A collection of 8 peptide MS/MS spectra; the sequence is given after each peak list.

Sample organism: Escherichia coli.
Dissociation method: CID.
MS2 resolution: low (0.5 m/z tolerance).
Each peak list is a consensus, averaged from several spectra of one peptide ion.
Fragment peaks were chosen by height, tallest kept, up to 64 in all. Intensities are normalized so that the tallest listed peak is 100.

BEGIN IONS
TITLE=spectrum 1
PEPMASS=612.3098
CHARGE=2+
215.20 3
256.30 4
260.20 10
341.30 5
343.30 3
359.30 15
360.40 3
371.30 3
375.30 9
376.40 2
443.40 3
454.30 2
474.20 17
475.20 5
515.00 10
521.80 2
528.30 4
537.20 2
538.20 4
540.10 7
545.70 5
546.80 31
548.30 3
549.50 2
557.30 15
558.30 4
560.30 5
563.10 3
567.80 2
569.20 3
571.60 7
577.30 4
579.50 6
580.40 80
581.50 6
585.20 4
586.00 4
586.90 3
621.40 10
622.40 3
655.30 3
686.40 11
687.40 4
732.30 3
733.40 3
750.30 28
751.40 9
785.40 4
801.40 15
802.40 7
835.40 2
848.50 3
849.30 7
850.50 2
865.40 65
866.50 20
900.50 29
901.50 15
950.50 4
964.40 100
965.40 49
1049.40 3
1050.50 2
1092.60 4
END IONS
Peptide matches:
- MKVDEM[Oxidation]VTVR, firm
Assignments: 260.20 b2 | 341.30 b3-H2O | 359.30 b3 | 360.40 b3 isotope | 375.30 y3 | 376.40 y3 isotope | 474.20 b4 or y4 | 546.80 y9^2+ | 585.20 b5-H2O | 621.40 y5 | 622.40 y5 isotope | 750.30 y6 or b6 | 849.30 b7 | 865.40 y7 | 866.50 y7 isotope | 950.50 b8 | 964.40 y8 | 965.40 y8 isotope | 1049.40 b9 | 1050.50 b9 isotope | 1092.60 y9

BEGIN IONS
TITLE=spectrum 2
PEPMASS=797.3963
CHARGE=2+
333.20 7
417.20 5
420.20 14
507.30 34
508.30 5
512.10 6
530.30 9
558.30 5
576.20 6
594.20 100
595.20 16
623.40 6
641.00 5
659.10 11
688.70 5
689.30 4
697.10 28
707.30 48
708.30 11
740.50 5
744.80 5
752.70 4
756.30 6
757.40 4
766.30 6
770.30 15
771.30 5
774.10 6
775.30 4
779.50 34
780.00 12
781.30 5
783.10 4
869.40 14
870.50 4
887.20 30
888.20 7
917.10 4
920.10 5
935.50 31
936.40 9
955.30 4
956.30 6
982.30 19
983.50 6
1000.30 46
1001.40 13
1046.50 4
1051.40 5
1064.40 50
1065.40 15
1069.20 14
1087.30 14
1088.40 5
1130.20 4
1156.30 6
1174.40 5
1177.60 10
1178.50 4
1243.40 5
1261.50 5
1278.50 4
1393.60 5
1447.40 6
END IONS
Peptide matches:
- LSDTLEEVLSSSGEK, firm
Assignments: 333.20 y3 | 417.20 b4 | 420.20 y4 | 507.30 y5 | 508.30 y5 isotope | 512.10 b5-H2O | 530.30 b5 | 576.20 y6-H2O | 594.20 y6 | 595.20 y6 isotope | 659.10 b6 | 689.30 y7-H2O | 697.10 y13^2+ | 707.30 y7 | 708.30 y7 isotope | 770.30 b7-H2O | 771.30 b7-H2O isotope | 869.40 b8-H2O | 870.50 b8-H2O isotope | 887.20 b8 | 888.20 b8 isotope | 935.50 y9 | 936.40 y9 isotope | 982.30 b9-H2O | 1000.30 b9 | 1001.40 b9 isotope | 1046.50 y10-H2O | 1064.40 y10 | 1065.40 y10 isotope | 1087.30 b10 | 1088.40 b10 isotope | 1174.40 b11 | 1177.60 y11 | 1178.50 y11 isotope | 1278.50 y12 | 1393.60 y13

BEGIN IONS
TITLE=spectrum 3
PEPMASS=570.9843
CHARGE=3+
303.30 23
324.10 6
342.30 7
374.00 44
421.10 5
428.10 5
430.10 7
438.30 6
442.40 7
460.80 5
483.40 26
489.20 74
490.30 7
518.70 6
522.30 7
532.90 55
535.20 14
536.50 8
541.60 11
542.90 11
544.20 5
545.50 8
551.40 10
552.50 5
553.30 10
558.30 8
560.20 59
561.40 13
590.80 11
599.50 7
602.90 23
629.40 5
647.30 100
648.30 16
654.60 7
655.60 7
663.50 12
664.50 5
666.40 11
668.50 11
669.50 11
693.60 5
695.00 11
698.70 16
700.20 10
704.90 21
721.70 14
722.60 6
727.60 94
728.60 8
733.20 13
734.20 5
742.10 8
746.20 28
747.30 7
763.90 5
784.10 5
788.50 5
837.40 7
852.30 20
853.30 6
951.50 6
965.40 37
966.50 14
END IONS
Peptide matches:
- IDDAKPVLIVSADAGAR, firm
Assignments: 374.00 y4 | 430.10 y9^2+ | 483.40 b9^2+ | 489.20 y5 | 490.30 y5 isotope | 532.90 b10^2+ | 536.50 y11^2+ | 560.20 y6 | 602.90 b12-H2O^2+ | 647.30 y7 | 648.30 y7 isotope | 704.90 b14^2+ | 742.10 y15^2+ | 746.20 y8 | 747.30 y8 isotope | 852.30 b8 | 853.30 b8 isotope | 965.40 b9 | 966.50 b9 isotope

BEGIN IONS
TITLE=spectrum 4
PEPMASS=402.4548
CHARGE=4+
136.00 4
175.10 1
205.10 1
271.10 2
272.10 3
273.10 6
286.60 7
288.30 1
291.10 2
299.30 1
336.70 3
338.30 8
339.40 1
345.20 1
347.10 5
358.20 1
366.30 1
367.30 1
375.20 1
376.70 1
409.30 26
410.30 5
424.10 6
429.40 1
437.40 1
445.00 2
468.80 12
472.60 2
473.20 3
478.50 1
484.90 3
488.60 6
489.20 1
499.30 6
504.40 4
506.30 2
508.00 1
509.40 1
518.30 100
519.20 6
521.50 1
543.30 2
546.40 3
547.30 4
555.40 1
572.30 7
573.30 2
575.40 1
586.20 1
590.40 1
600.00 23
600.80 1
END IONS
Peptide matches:
- IREGHVEDVYAYR, firm
Assignments: 338.30 y2 | 409.30 y3 | 410.30 y3 isotope | 468.80 b8^2+ | 518.30 b9^2+ | 572.30 y4 | 573.30 y4 isotope | 600.00 b10^2+

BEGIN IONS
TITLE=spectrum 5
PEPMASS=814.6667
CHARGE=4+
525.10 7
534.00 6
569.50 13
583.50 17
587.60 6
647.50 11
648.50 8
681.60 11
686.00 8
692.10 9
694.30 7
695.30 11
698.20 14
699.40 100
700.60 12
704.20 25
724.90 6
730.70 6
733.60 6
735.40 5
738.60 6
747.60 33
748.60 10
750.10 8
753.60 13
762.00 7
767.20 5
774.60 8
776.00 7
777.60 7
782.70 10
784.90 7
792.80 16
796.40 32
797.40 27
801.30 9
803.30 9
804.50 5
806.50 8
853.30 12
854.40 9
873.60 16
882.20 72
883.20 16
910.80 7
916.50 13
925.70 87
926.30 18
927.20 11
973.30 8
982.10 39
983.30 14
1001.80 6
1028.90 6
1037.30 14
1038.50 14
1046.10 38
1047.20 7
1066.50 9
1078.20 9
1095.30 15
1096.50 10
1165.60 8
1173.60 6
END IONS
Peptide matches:
- HVKVETTDGVVQLSGTVDSQAQSDRAESIAK, good
Assignments: 534.00 b10^2+ | 569.50 y16^3+ | 583.50 b11^2+ | 647.50 b12^2+ | 694.30 b6 | 704.20 b13^2+ | 747.60 b14^2+ | 753.60 y14^2+ | 774.60 y7 | 776.00 b15^2+ | 803.30 y15^2+ | 853.30 y16^2+ | 882.20 y17^2+ | 925.70 y18^2+ | 982.10 y19^2+ | 1046.10 y20^2+ | 1066.50 b10 | 1165.60 b11 | 1173.60 y23^2+

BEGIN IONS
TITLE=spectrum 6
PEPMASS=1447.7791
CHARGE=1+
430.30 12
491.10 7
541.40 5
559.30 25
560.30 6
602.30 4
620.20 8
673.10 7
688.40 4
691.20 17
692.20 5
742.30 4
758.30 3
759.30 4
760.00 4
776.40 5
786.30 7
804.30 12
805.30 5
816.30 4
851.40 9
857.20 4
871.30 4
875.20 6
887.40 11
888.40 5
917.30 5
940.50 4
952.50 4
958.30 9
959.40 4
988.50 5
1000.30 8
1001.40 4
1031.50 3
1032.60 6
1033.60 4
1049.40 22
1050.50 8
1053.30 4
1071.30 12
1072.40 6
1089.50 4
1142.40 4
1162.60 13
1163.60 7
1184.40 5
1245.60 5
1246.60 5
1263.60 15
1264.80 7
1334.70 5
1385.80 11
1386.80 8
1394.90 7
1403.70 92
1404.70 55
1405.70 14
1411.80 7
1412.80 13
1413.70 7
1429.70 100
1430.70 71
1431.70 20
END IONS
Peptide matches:
- LATLPTYEEAIAR, firm
Assignments: 430.30 y4 | 559.30 y5 | 560.30 y5 isotope | 851.40 y7 | 952.50 y8 | 1049.40 y9 | 1050.50 y9 isotope | 1162.60 y10 | 1163.60 y10 isotope | 1263.60 y11 | 1334.70 y12 | 1429.70 precursor-H2O

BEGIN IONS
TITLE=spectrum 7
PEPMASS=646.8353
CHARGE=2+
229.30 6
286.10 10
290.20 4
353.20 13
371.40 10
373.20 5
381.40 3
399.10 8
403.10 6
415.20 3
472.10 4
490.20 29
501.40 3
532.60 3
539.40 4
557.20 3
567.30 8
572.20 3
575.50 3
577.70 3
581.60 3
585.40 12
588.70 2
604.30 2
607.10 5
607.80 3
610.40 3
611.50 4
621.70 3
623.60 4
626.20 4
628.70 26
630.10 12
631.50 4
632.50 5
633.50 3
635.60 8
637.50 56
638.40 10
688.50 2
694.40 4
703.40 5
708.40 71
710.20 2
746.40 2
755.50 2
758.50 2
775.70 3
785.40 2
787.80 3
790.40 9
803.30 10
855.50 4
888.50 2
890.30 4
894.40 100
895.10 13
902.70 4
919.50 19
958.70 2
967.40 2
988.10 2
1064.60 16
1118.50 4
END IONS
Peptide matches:
- LDGLWAFSLDR, firm
Assignments: 286.10 b3 | 290.20 y2 | 399.10 b4 | 403.10 y3 | 490.20 y4 | 567.30 b5-H2O | 585.40 b5 | 708.40 y6 | 785.40 b7-H2O | 803.30 b7 | 890.30 b8 | 894.40 y7 | 1064.60 y9 | 1118.50 b10

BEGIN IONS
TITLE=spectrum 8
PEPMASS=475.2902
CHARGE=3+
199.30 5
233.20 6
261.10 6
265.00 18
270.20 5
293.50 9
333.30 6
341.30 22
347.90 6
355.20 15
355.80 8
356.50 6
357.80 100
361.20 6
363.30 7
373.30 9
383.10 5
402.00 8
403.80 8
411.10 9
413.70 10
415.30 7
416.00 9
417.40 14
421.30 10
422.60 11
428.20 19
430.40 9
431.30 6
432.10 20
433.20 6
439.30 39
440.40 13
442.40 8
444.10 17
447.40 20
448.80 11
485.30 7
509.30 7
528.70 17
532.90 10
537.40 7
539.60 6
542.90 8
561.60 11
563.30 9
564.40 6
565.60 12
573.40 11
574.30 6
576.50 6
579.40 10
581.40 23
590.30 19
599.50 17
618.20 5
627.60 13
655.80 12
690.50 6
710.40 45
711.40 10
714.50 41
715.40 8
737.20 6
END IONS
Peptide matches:
- LLQLLEPYLPPK, firm
Assignments: 341.30 y3 | 355.20 b3 | 355.80 b6^2+ | 357.80 y6^2+ | 581.40 b5 | 599.50 y10^2+ | 655.80 y11^2+ | 710.40 b6 | 711.40 b6 isotope | 714.50 y6 | 715.40 y6 isotope